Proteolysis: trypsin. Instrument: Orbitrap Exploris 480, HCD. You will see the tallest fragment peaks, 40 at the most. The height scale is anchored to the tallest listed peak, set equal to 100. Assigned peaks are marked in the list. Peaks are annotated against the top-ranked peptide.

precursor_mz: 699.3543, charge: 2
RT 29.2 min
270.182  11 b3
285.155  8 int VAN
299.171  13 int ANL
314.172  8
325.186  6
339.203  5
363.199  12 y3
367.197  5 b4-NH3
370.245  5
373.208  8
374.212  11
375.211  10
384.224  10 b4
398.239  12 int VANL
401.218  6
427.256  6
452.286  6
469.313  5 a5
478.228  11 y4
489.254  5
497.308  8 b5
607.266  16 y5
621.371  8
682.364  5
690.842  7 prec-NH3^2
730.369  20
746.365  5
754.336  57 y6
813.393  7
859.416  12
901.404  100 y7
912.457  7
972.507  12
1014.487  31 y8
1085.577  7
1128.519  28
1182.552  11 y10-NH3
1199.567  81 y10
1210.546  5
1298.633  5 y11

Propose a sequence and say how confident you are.
1. VVANLFFEDSTR [almost certain, 99%]